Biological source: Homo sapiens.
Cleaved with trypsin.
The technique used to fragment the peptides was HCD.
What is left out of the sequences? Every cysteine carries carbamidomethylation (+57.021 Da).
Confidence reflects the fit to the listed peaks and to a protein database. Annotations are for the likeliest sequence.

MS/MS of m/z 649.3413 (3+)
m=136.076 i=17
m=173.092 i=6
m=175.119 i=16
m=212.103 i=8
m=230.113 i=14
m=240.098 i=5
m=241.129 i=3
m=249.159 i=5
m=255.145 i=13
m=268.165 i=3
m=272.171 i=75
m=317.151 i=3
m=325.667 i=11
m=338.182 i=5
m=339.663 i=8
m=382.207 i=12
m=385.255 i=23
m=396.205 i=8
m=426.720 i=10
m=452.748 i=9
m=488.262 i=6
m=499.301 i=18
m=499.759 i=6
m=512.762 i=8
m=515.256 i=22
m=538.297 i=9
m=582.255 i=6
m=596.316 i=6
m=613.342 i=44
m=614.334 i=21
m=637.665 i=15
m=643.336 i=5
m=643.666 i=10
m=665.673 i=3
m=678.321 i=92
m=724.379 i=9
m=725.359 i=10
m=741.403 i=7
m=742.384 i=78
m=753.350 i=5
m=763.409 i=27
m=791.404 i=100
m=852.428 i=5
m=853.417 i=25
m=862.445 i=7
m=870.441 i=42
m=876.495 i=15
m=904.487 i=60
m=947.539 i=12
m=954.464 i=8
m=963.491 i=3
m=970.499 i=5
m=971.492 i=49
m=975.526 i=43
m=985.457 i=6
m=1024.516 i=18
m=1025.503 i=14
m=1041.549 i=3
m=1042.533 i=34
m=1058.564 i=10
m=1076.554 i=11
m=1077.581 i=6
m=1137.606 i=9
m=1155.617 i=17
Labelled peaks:
175.119 y1 +R
272.171 y2 +P
385.255 y3 +L
499.301 y4 +N
613.342 y5 +N
742.384 y6 +Q(+0.98)
870.441 y7 +Q
971.492 y8 +T
1042.533 y9 +A
1155.617 y10 +L
515.256 b4
678.321 b5 +Y
339.663 b5++
791.404 b6 +I
396.205 b6++
904.487 b7 +L
452.748 b7++
975.526 b8 +A
488.262 b8++
255.145 y2-NH3
596.316 y5-NH3
725.359 y6-NH3
853.417 y7-NH3
954.464 y8-NH3
1024.516 y9-H2O
1025.503 y9-NH3
512.762 y9-H2O++
1137.606 y10-H2O
241.129 b2-NH3
1058.564 b9-H2O
763.409 a6
876.495 a7
643.336 p-H2O+++
643.666 p-NH3+++
173.092 int(AT)
212.103 int(TQ-H2O)
230.113 int(TQ)
136.076 imm(Y)
Putative peptide: TREQYILATQQ(+0.98)NNLPR (confidence 90%); or TREQYILATQQN(+0.98)NLPR (confidence 5%)
Mods: deamidation on Q11
Theoretical neutral mass: 1945.0017 Da
Share of listed intensity explained: 83%
Bonds covered: 12 of 15
Species: Homo sapiens
Observed mass: 1945.002 Da
Order not shown by the fragments: T1-Q4